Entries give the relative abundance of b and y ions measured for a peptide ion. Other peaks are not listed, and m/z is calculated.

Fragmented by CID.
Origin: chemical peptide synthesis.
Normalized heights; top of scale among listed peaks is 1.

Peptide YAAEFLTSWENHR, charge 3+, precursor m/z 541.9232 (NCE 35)
(1460.692,0.002) [y_12]
(1189.575,0.002) [y_9]
(1042.506,0.004) [y_8]
(929.422,0.035) [y_7]
(828.375,0.042) [y_6]
(796.388,0.021) [b_7]
(741.343,0.076) [y_5]
(730.849,1.000) [y_12(2+)]
(725.325,0.013) [b_12(2+)]
(659.812,0.779) [y_10(2+)]
(595.291,0.649) [y_9(2+)]
(582.256,0.059) [b_5]
(555.263,0.072) [y_4]
(521.757,0.200) [y_8(2+)]
(465.215,0.156) [y_7(2+)]
(435.187,0.072) [b_4]
(426.221,0.054) [y_3]
(414.691,0.089) [y_6(2+)]
(371.175,0.043) [y_5(2+)]
(312.178,0.025) [y_2]
(306.145,0.109) [b_3]
(278.135,0.007) [y_4(2+)]
(235.108,0.531) [b_2]
(175.119,0.015) [y_1]

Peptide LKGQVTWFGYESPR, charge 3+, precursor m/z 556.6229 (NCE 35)
(1180.615,0.010) [b_10]
(1142.526,0.005) [y_9]
(1041.479,0.024) [y_8]
(1017.552,0.069) [b_9]
(960.530,0.128) [b_8]
(855.400,0.242) [y_7]
(813.462,0.227) [b_7]
(777.889,0.015) [y_13(2+)]
(747.375,0.011) [b_13(2+)]
(713.841,0.109) [y_12(2+)]
(708.331,1.000) [y_6]
(698.848,0.055) [b_12(2+)]
(685.330,0.020) [y_11(2+)]
(655.332,0.195) [b_11(2+)]
(651.310,0.308) [y_5]
(627.382,0.163) [b_6]
(621.301,0.043) [y_10(2+)]
(590.811,0.117) [b_10(2+)]
(571.767,0.052) [y_9(2+)]
(526.335,0.207) [b_5]
(521.243,0.230) [y_8(2+)]
(509.279,0.080) [b_9(2+)]
(488.246,0.575) [y_4]
(480.769,0.212) [b_8(2+)]
(428.203,0.467) [y_7(2+)]
(427.266,0.051) [b_4]
(359.204,0.365) [y_3]
(354.669,0.085) [y_6(2+)]
(326.158,0.114) [y_5(2+)]
(314.195,0.019) [b_6(2+)]
(299.208,0.011) [b_3]
(272.172,0.064) [y_2]
(244.627,0.050) [y_4(2+)]
(242.186,0.043) [b_2]
(214.137,0.004) [b_4(2+)]
(175.119,0.016) [y_1]

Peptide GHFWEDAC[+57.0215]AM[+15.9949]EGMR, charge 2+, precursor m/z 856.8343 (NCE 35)
(1538.550,0.105) [b_13]
(1518.581,0.717) [y_12]
(1407.509,0.038) [b_12]
(1371.513,1.000) [y_11]
(1350.488,0.184) [b_11]
(1221.445,0.158) [b_10]
(1185.433,0.790) [y_10]
(1074.410,0.158) [b_9]
(1056.391,0.820) [y_9]
(1003.373,0.280) [b_8]
(941.364,0.834) [y_8]
(870.327,0.366) [y_7]
(843.342,0.230) [b_7]
(772.305,0.707) [b_6]
(769.779,0.158) [b_13(2+)]
(759.794,0.271) [y_12(2+)]
(710.296,0.548) [y_6]
(704.258,0.030) [b_12(2+)]
(686.260,0.047) [y_11(2+)]
(675.748,0.111) [b_11(2+)]
(657.278,0.397) [b_5]
(639.259,0.311) [y_5]
(611.226,0.071) [b_10(2+)]
(593.220,0.076) [y_10(2+)]
(537.709,0.021) [b_9(2+)]
(528.235,0.173) [b_4]
(492.223,0.121) [y_4]
(471.186,0.035) [y_8(2+)]
(435.667,0.012) [y_7(2+)]
(422.175,0.013) [b_7(2+)]
(363.181,0.188) [y_3]
(342.156,0.628) [b_3]
(306.159,0.040) [y_2]

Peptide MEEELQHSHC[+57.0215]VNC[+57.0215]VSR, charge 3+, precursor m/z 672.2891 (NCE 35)
(1494.610,0.001) [b_12]
(1383.600,0.001) [y_11]
(1380.567,0.003) [b_11]
(1281.499,0.001) [b_10]
(1255.542,0.006) [y_10]
(1121.468,0.024) [b_9]
(1118.483,0.024) [y_9]
(1031.451,0.031) [y_8]
(984.409,0.014) [b_8]
(942.410,0.390) [y_15(2+)]
(897.377,0.051) [b_7]
(894.392,0.130) [y_7]
(877.888,1.000) [y_14(2+)]
(827.824,0.025) [b_13(2+)]
(813.367,0.295) [y_13(2+)]
(760.318,0.032) [b_6]
(748.846,0.284) [y_12(2+)]
(747.809,0.043) [b_12(2+)]
(734.361,0.092) [y_6]
(692.304,0.035) [y_11(2+)]
(690.787,0.060) [b_11(2+)]
(641.253,0.168) [b_10(2+)]
(635.293,0.148) [y_5]
(632.260,0.064) [b_5]
(628.275,0.314) [y_10(2+)]
(561.238,0.093) [b_9(2+)]
(559.745,0.174) [y_9(2+)]
(521.250,0.048) [y_4]
(519.176,0.041) [b_4]
(516.229,0.058) [y_8(2+)]
(492.708,0.006) [b_8(2+)]
(449.192,0.011) [b_7(2+)]
(447.700,0.032) [y_7(2+)]
(390.133,0.038) [b_3]
(361.219,0.015) [y_3]
(318.150,0.003) [y_5(2+)]
(262.151,0.025) [y_2]
(261.129,0.111) [y_4(2+)]
(261.090,0.111) [b_2]

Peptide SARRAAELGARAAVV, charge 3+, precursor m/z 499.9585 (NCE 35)
(1027.589,0.040) [y_11]
(983.538,0.003) [b_10]
(956.552,0.050) [y_10]
(912.501,0.002) [b_9]
(885.515,0.060) [y_9]
(855.480,0.003) [b_8]
(756.473,0.567) [y_8]
(742.395,0.015) [b_7]
(690.895,0.123) [b_14(2+)]
(670.399,0.065) [y_13(2+)]
(643.389,0.690) [y_7]
(641.360,0.078) [b_13(2+)]
(613.353,0.031) [b_6]
(605.842,0.015) [b_12(2+)]
(592.349,0.118) [y_12(2+)]
(586.367,0.094) [y_6]
(570.323,0.040) [b_11(2+)]
(542.316,0.012) [b_5]
(515.330,0.048) [y_5]
(514.298,0.004) [y_11(2+)]
(492.273,0.056) [b_10(2+)]
(478.780,0.254) [y_10(2+)]
(471.279,0.081) [b_4]
(456.754,0.100) [b_9(2+)]
(443.261,0.012) [y_9(2+)]
(428.243,0.555) [b_8(2+)]
(378.740,0.013) [y_8(2+)]
(371.701,1.000) [b_7(2+)]
(359.229,0.007) [y_4]
(322.198,0.002) [y_7(2+)]
(315.178,0.035) [b_3]
(307.180,0.121) [b_6(2+)]
(288.192,0.003) [y_3]
(271.662,0.062) [b_5(2+)]
(258.169,0.069) [y_5(2+)]
(236.143,0.160) [b_4(2+)]
(217.155,0.058) [y_2]
(159.076,0.007) [b_2]
(158.092,0.001) [b_3(2+)]

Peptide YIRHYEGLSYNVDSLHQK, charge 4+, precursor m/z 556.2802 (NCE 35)
(1282.621,0.001) [b_10]
(1190.580,0.002) [y_10]
(1119.558,0.005) [b_9]
(1103.548,0.003) [y_9]
(1038.500,0.002) [b_17(2+)]
(1032.526,0.017) [b_8]
(974.471,0.051) [b_16(2+)]
(973.479,0.002) [y_16(2+)]
(940.485,0.017) [y_8]
(919.442,0.011) [b_7]
(895.429,0.004) [y_15(2+)]
(862.421,0.016) [b_6]
(849.400,0.057) [b_14(2+)]
(826.442,0.058) [y_7]
(805.884,0.065) [b_13(2+)]
(748.370,0.143) [b_12(2+)]
(745.368,0.067) [y_13(2+)]
(733.378,0.061) [b_5]
(727.373,0.393) [y_6]
(698.836,1.000) [b_11(2+)]
(692.669,0.033) [b_17(3+)]
(687.017,0.027) [y_17(3+)]
(680.846,0.206) [y_12(2+)]
(652.336,0.031) [y_11(2+)]
(649.983,0.159) [b_16(3+)]
(649.322,0.050) [y_16(3+)]
(641.814,0.097) [b_10(2+)]
(612.346,0.176) [y_5]
(604.297,0.024) [b_15(3+)]
(597.288,0.033) [y_15(3+)]
(595.794,0.079) [y_10(2+)]
(570.315,0.091) [b_4]
(566.602,0.014) [b_14(3+)]
(560.283,0.079) [b_9(2+)]
(551.602,0.016) [y_14(3+)]
(537.591,0.082) [b_13(3+)]
(525.314,0.084) [y_4]
(516.767,0.109) [b_8(2+)]
(499.249,0.159) [b_12(3+)]
(497.248,0.019) [y_13(3+)]
(470.746,0.064) [y_8(2+)]
(466.226,0.041) [b_11(3+)]
(460.225,0.089) [b_7(2+)]
(454.233,0.022) [y_12(3+)]
(435.226,0.021) [y_11(3+)]
(433.256,0.045) [b_3]
(431.714,0.229) [b_6(2+)]
(428.212,0.030) [b_10(3+)]
(413.725,0.070) [y_7(2+)]
(412.230,0.111) [y_3]
(397.532,0.011) [y_10(3+)]
(368.521,0.008) [y_9(3+)]
(367.193,0.042) [b_5(2+)]
(364.190,0.062) [y_6(2+)]
(314.166,0.009) [y_8(3+)]
(306.677,0.074) [y_5(2+)]
(288.145,0.009) [b_6(3+)]
(277.155,0.012) [b_2]
(276.152,0.019) [y_7(3+)]
(275.171,0.040) [y_2]
(263.161,0.013) [y_4(2+)]
(245.131,0.016) [b_5(3+)]
(243.129,0.014) [y_6(3+)]
(217.132,0.015) [b_3(2+)]
(206.619,0.002) [y_3(2+)]

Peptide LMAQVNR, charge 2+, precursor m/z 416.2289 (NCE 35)
(718.366,0.057) [y_6]
(657.339,0.013) [b_6]
(587.326,1.000) [y_5]
(543.296,0.041) [b_5]
(516.289,0.141) [y_4]
(444.228,0.048) [b_4]
(388.230,0.156) [y_3]
(316.169,0.072) [b_3]
(294.167,0.039) [y_5(2+)]
(289.162,0.135) [y_2]
(245.132,0.252) [b_2]
(175.119,0.245) [y_1]

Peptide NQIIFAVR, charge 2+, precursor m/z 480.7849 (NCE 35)
(846.520,0.001) [y_7]
(786.451,0.043) [b_7]
(718.461,1.000) [y_6]
(687.382,0.034) [b_6]
(616.345,0.036) [b_5]
(605.377,0.841) [y_5]
(492.293,0.394) [y_4]
(469.277,0.174) [b_4]
(423.763,0.040) [y_7(2+)]
(359.734,0.004) [y_6(2+)]
(356.193,0.486) [b_3]
(345.224,0.106) [y_3]
(303.192,0.003) [y_5(2+)]
(274.187,0.095) [y_2]
(246.650,0.001) [y_4(2+)]
(243.109,0.559) [b_2]
(175.119,0.051) [y_1]